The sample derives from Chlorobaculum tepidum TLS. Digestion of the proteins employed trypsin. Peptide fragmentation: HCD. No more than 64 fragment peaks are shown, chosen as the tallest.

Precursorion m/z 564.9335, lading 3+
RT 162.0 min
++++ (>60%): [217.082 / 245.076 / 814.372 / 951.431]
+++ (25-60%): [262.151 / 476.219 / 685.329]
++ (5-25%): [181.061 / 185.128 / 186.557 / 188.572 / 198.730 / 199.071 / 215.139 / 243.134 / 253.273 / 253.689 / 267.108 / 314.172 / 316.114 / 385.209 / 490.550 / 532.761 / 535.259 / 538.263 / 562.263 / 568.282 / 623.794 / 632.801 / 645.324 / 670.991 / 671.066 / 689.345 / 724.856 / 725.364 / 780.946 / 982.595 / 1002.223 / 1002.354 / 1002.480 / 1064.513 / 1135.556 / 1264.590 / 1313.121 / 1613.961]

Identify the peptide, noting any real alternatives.
- DEALEAIHEFFESR (secure)

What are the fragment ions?
185.128 [AL internal], 215.139 [LE-28 internal], 217.082 [a2], 243.134 [LE internal], 245.076 [b2], 262.151 [y2], 267.108 [HE internal], 314.172 [EAL internal], 316.114 [b3], 385.209 [ALEA internal], 476.219 [y7^2], 532.761 [y8^2], 538.263 [y4], 568.282 [y9^2], 623.794 [y10-18^2], 632.801 [y10^2], 685.329 [y5], 689.345 [y11^2], 724.856 [y12^2], 725.364 [y12^2 isotope], 814.372 [y6], 951.431 [y7], 1064.513 [y8], 1135.556 [y9], 1264.590 [y10]

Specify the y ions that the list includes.
y2, y4, y5, y6, y7, y8, y9, y10, y11 and y12.

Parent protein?
Phosphoribosylamine--glycine ligase (purD, Q8KBV8), residues 164 to 177.

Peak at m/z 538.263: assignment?
m/z 538.263 is y4: the last 4 residues (FESR), charge 1+.